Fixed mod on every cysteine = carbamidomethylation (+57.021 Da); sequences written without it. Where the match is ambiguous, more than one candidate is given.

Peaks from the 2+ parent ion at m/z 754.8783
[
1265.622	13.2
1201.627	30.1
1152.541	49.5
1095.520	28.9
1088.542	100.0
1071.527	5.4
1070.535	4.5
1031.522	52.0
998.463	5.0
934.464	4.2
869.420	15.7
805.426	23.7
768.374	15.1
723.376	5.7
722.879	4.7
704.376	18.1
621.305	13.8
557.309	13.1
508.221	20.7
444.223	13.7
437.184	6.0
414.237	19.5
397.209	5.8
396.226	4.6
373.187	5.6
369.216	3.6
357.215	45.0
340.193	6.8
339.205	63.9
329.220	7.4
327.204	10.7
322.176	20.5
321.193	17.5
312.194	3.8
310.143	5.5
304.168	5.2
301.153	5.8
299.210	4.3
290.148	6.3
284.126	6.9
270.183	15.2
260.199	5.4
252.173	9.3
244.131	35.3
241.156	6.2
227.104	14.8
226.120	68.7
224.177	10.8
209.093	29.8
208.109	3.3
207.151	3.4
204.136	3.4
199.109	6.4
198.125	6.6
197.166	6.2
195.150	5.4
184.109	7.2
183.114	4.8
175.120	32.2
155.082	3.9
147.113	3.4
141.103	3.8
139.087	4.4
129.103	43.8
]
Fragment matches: 175.120 = y1+ +R | 290.148 = y2+ +D | 437.184 = y3+ +M(ox) | 508.221 = y4+ +A | 621.305 = y5+ +L | 768.374 = y6+ +F | 869.420 = y7+ +T | 998.463 = y8+ +E | 1095.520 = y9+ +P | 1152.541 = y10+ +G | 1265.622 = y11+ +L | 244.131 = b2+ +DK | 357.215 = b3+ +L | 414.237 = b4+ +G | 373.187 = y3-CH4SO+ | 444.223 = y4-CH4SO+ | 557.309 = y5-CH4SO+ | 704.376 = y6-CH4SO+ | 805.426 = y7-CH4SO+ | 934.464 = y8-CH4SO+ | 1031.522 = y9-CH4SO+ | 1088.542 = y10-CH4SO+ | 1201.627 = y11-CH4SO+ | 226.120 = b2-H2O+ | 227.104 = b2-NH3+ | 339.205 = b3-H2O+ | 396.226 = b4-H2O+ | 397.209 = b4-NH3+ | 723.376 = b7-H2O+ | 329.220 = a3+ | 722.879 = prec-CH4SO++ | 155.082 = internal GP | 284.126 = internal GPE | 299.210 = internal KLG
Possible peptides:
- DKLGPETFLAM(ox)DR [very high]
Mods: oxidation on M11
Calculated monoisotopic mass: 1507.7341 Da
Precursor error: +5.3 ppm
Bonds covered: 11 of 12
Protein: Alkaline phosphatase, germ cell type (ALPG, P10696)
Taxon: Homo sapiens
Order not shown by the fragments: D1-K2

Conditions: The sample derives from Homo sapiens. For digestion, trypsin was used. These are HCD spectra.